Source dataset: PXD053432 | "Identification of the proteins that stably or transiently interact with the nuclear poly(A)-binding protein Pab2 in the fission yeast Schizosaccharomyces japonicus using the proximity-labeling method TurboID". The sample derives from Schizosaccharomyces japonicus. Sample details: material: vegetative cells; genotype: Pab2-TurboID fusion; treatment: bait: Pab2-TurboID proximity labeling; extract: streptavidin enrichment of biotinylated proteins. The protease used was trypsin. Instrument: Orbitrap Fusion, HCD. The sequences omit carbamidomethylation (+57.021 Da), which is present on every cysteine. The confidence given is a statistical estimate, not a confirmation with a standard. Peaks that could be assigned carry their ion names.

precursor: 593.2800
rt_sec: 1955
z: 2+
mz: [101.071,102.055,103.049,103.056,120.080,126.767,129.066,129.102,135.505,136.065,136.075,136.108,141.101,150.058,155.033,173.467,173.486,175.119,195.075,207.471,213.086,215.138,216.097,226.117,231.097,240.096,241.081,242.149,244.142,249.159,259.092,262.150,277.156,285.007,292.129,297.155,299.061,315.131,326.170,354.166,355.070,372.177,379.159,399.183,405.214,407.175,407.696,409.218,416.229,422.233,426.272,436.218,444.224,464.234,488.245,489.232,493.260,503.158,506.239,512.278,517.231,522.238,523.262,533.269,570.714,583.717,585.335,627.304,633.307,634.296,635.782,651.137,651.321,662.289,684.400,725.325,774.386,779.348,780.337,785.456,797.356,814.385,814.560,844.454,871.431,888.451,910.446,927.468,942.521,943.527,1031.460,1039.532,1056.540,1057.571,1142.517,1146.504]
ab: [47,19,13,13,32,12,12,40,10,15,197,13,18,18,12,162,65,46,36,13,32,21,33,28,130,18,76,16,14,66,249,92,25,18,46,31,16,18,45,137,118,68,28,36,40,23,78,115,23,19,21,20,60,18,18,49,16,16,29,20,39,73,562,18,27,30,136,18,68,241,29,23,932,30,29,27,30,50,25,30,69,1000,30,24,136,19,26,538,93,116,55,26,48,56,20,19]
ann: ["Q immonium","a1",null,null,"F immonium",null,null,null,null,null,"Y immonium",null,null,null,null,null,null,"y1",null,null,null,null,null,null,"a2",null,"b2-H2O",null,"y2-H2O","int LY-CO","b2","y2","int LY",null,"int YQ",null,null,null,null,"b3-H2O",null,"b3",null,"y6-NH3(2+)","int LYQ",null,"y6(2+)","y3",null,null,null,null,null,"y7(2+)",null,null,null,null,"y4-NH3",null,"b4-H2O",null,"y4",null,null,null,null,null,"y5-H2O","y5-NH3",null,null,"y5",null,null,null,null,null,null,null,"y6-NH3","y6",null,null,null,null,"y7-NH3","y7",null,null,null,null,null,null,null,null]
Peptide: EELYQNFSR
Confidence: 99%
Mods: none
Formula: C52H76N14O18
Theoretical neutral mass: 1184.5462 Da
Precursor mass error: -0.6 ppm
Bonds covered: 7 of 8
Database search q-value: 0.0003
Neutral mass: 1184.545 Da
Residues the ladder does not order: none